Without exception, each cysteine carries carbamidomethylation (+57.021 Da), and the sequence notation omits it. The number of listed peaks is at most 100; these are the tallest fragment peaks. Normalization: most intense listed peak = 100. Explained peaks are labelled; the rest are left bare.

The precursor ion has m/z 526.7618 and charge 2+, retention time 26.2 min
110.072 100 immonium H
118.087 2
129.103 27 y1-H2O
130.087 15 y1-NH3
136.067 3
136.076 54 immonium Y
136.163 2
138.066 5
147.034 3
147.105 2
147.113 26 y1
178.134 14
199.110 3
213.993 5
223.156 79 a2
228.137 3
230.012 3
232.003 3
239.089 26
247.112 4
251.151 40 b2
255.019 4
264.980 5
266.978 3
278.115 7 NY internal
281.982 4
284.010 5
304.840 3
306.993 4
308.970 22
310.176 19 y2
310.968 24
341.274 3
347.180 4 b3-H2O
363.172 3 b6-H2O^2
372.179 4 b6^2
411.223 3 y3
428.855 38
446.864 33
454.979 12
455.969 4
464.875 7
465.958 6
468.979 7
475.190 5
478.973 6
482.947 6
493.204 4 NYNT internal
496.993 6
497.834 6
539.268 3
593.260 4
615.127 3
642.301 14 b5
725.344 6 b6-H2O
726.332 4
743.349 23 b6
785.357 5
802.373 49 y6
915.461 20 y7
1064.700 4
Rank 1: HINYNTYK [98%]
PTMs: none | Molecular formula: C48H69N13O14 | Explained intensity: 61% | Cleavages seen: 5 of 7 | Protein: Leucine-rich repeat-containing protein 4 (LRRC4, Q9HBW1) | Protein positions: 604-611 | Species: Homo sapiens | Neutral mass: 1051.509 Da | Residues whose order the peaks leave open: N3-N5

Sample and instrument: This one is from Homo sapiens. For these spectra the fragmentation method was HCD.